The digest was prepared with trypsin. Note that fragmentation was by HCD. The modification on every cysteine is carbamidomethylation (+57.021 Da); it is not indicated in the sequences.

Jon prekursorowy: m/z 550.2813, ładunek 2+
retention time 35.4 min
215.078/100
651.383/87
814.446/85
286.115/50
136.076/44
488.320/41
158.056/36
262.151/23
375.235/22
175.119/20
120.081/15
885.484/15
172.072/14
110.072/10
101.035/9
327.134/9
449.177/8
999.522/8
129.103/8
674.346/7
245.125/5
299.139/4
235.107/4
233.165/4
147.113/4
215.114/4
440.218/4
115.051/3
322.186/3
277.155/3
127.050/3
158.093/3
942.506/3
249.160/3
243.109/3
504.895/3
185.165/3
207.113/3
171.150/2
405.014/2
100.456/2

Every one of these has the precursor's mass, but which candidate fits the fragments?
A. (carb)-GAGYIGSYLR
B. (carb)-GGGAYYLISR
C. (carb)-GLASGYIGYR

Best fit: B
b and y ions matched to peaks: 4 for A, 14 for B and 3 for C.

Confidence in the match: 0.90
Ion assignments: b1 at 101.04; internal-GG at 115.05; Y immonium at 136.08; b2 at 158.06; y1-NH3 at 158.09; y1 at 175.12; internal-AY-CO at 207.11; b3 at 215.08; internal-AY at 235.11; y2-NH3 at 245.13; internal-YL-CO at 249.16; y2 at 262.15; internal-YL at 277.16; b4 at 286.12; internal-YY-CO at 299.14; internal-YY at 327.13; y3 at 375.24; internal-YYL at 440.22; b5 at 449.18; y4 at 488.32; y5 at 651.38; y6 at 814.45; y7 at 885.48; y8 at 942.51; y9 at 999.52